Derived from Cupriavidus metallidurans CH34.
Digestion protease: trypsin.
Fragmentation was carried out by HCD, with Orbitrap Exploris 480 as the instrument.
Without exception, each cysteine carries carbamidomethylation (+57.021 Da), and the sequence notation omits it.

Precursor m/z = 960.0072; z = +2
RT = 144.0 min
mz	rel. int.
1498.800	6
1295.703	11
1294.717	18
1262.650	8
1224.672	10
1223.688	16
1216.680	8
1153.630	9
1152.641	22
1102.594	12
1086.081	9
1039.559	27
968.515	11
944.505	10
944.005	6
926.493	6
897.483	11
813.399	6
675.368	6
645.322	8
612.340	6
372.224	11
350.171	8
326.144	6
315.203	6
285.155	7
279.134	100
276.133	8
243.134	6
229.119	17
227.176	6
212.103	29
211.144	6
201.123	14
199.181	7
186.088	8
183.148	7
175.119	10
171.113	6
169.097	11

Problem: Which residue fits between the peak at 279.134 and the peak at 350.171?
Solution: The observed gap, 71.037, agrees with the residue mass of alanine (A), 71.037.

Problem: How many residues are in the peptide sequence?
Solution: Number of residues: 19.

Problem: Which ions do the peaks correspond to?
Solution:
m/z 279.134: y(2)
m/z 350.171: y(3)
m/z 227.176: b(2)
m/z 897.483: b(8)
m/z 968.515: b(9)
m/z 1039.559: b(10)
m/z 1152.641: b(11)
m/z 1223.688: b(12)
m/z 612.340: b(12)(2+)
m/z 1294.717: b(13)
m/z 1498.800: b(15)
m/z 199.181: a(2)
m/z 169.097: internal AP
m/z 201.123: internal LS
m/z 276.133: internal AFG

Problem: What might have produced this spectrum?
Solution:
1. LILSGFHEAALAAFGAAPY - 99%